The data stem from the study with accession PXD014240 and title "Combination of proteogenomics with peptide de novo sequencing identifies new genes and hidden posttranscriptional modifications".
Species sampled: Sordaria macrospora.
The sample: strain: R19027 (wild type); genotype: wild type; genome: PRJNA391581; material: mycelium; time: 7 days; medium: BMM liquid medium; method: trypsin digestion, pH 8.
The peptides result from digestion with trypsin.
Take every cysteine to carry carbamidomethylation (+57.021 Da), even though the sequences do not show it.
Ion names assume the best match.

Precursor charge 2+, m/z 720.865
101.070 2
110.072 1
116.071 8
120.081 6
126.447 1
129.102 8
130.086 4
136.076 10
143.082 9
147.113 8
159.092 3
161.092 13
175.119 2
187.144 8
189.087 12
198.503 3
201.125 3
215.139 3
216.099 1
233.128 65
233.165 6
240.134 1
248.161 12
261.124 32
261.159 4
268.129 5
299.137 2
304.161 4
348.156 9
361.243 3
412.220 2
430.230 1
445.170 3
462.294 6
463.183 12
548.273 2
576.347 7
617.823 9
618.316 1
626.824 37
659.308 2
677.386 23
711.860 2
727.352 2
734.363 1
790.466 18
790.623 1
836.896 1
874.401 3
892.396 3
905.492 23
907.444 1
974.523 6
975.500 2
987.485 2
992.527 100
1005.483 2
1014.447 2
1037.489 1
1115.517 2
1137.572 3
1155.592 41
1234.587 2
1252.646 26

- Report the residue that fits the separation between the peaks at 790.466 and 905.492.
  The distance between the peaks is 115.026, which fits the residue mass of aspartate (D), 115.027.

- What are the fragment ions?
  147.113: y1, 248.161: y2, 361.243: y3, 462.294: y4, 677.386: y6, 790.466: y7, 905.492: y8, 992.527: y9, 1155.592: y10, 1252.646: y11, 626.824: y11^2, 189.087: b2, 129.102: y1-H2O, 130.086: y1-NH3, 974.523: y9-H2O, 975.500: y9-NH3, 1137.572: y10-H2O, 617.823: y11-H2O^2, 618.316: y11-NH3^2, 268.129: b3-H2O, 161.092: a2, 711.860: precursor-H2O^2, 187.144: int. LT-CO, 215.139: int. LT, 216.099: int. TN, 233.128: int. PY-CO, 261.124: int. PY, 348.156: int. PYS, 430.230: int. LTNT, 463.183: int. PYSD, 136.076: imm. Y

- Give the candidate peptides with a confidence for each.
  STPYSDLTNTLTK, probability 0.99

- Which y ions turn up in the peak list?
  y1, y2, y3, y4, y6, y7, y8, y9, y10 and y11.

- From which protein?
  Uncharacterized protein (SMACR_04656, A0A8S8ZA73), residues 13 to 25.

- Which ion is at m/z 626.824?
  The ion observed at m/z 626.824 is y11^2. It represents the last 11 residues (PYSDLTNTLTK), charge 2+.

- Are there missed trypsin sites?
  None present.